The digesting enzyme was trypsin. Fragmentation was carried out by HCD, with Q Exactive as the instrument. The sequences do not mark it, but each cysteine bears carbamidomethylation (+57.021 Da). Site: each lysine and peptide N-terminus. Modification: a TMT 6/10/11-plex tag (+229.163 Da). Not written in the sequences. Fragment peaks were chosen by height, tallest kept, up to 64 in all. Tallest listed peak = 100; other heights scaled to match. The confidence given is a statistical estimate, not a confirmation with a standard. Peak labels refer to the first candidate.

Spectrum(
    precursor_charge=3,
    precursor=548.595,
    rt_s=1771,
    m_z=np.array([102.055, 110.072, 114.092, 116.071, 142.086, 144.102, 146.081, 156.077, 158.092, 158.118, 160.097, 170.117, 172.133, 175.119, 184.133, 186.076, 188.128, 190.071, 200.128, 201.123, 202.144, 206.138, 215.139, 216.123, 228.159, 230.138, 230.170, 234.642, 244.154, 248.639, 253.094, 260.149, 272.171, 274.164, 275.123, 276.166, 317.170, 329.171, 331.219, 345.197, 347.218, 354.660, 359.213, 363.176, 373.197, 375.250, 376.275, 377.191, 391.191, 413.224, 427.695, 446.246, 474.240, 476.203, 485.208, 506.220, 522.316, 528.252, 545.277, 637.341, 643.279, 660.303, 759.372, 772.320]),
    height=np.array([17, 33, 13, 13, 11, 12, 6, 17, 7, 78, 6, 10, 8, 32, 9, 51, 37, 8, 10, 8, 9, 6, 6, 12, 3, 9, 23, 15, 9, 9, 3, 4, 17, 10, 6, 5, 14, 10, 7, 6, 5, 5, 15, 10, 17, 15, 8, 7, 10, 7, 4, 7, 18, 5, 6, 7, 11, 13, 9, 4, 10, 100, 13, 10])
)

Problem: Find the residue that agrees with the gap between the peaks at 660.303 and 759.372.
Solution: The match is valine (V): gap 99.069, residue mass 99.068.

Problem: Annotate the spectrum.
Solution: y1 at 156.077, y3 at 413.224, y4 at 528.252, y5 at 643.279, y6 at 772.320, b1 at 345.197, b2 at 474.240, b3 at 545.277, b4 at 660.303, b5 at 759.372, a2 at 446.246, imm(E) at 102.055, imm(H) at 110.072, whole tag at 230.170

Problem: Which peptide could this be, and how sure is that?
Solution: DEADVLEDDRTH - high

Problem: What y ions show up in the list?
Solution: y1, y3, y4, y5 and y6.

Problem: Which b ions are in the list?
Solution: b1, b2, b3, b4 and b5.

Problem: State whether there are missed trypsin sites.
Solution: 1 altogether: after R10.

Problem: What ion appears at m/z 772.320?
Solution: The identity of the m/z 772.320 peak is y6: the last 6 residues (EDDRTH), charge 1+.